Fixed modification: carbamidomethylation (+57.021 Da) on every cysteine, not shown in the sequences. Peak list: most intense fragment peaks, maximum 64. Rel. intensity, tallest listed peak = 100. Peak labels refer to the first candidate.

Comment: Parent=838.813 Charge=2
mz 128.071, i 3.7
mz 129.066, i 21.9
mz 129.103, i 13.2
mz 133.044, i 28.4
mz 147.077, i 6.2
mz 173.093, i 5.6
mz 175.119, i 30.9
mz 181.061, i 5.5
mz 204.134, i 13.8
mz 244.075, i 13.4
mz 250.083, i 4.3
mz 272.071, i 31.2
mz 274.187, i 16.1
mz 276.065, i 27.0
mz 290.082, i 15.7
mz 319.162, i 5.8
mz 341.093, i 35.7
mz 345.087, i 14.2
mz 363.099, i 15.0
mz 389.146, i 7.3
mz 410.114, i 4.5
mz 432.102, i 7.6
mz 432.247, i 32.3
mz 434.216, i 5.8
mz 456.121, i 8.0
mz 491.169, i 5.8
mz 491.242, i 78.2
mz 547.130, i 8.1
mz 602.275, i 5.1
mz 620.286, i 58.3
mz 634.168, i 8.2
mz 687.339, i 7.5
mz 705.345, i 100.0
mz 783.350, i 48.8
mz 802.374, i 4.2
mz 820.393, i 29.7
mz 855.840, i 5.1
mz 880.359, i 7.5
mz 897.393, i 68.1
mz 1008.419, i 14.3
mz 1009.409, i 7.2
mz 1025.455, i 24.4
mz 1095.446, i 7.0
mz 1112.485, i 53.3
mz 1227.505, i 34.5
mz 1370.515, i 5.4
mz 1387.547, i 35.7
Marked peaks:
y1 +R: 175.12
y2 +V: 274.19
y3 +C: 434.22
y4 +G: 491.24
y5 +E: 620.29
y6 +Y: 783.35
y7 +N: 897.39
y8 +Q: 1025.46
y9 +S: 1112.49
y10 +D: 1227.51
y11 +C: 1387.55
b2 +EC: 290.08
y5-H2O: 602.28
y7-NH3: 880.36
y8-NH3: 1008.42
y9-NH3: 1095.45
y11-NH3: 1370.52
b2-H2O: 272.07
b3-H2O: 432.10
b4-H2O: 547.13
b5-H2O: 634.17
internal CD: 276.07
internal CDS-H2O: 345.09
internal CDS: 363.10
C(cam) immonium: 133.04
Peptide matches:
- ECCDSQNYEGCVR - firm
PTMs: only the fixed ones | Intensity explained: 66% | Bond coverage: 11 of 12 | Species: Arabidopsis thaliana | Residues the ladder does not order: E1-C2

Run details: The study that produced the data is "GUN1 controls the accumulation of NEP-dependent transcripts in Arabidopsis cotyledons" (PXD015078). Organism of origin: Arabidopsis thaliana. The sample: strain: Col-0; genotype: wild type; material: seedlings (cotyledons); treatment: lincomycin; time: 6 days after sowing; extract: soluble protein fraction. Proteolysis: trypsin. MS/MS acquired on Q Exactive.